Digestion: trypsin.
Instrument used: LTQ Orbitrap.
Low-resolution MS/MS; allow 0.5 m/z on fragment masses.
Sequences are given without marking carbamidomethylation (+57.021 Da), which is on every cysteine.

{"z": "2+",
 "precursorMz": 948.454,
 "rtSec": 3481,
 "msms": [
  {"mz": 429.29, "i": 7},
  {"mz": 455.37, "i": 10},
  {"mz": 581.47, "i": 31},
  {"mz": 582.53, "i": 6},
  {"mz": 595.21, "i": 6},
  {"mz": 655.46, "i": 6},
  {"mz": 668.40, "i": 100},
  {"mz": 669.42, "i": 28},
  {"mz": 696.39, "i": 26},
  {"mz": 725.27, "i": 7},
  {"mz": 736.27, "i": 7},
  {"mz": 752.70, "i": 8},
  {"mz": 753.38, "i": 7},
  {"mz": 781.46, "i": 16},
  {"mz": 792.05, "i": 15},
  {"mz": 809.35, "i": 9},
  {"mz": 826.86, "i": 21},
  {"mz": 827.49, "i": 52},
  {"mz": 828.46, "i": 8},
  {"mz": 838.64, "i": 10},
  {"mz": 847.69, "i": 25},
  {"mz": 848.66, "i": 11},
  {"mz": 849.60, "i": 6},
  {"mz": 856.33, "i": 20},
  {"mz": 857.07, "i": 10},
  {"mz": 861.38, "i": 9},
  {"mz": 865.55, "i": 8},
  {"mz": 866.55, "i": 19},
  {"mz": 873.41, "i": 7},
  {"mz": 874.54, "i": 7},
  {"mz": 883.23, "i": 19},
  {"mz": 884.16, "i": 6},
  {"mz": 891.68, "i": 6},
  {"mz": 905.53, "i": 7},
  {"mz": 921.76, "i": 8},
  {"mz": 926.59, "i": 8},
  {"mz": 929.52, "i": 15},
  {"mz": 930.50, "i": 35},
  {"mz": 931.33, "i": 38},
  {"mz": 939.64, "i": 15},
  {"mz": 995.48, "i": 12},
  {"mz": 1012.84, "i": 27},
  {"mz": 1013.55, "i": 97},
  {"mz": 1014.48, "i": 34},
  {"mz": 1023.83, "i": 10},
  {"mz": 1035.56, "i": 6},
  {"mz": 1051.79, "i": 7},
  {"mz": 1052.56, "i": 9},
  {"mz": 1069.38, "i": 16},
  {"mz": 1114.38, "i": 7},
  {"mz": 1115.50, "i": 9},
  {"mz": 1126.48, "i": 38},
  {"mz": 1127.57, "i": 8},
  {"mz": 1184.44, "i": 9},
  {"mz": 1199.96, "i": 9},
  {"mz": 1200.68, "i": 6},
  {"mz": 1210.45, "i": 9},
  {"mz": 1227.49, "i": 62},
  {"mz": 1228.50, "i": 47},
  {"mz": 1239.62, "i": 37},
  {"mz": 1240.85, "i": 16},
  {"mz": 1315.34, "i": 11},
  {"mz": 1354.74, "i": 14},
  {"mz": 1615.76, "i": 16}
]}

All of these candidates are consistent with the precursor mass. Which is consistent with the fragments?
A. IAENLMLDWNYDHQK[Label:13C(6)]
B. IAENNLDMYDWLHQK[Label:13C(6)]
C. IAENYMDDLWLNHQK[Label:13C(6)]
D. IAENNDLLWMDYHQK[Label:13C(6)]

Chosen: D (IAENNDLLWMDYHQK[Label:13C(6)]).

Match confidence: high, 99%
Interpreted peaks: 581.47 (y4); 582.53 (y4 13C); 696.39 (y5); 753.38 (b7-NH3); 792.05 (y12 2+); 809.35 (y6-H2O); 827.49 (y6); 828.46 (y6 13C); 856.33 (y13 2+); 865.55 (b8-H2O); 866.55 (b8-NH3); 883.23 (b8 or y14-H2O 2+); 939.64 (precursor-H2O 2+); 995.48 (y7-H2O); 1013.55 (y7); 1014.48 (y7 13C); 1052.56 (b9-NH3); 1069.38 (b9); 1126.48 (y8); 1127.57 (y8 13C); 1200.68 (b10); 1239.62 (y9); 1354.74 (y10); 1615.76 (b13)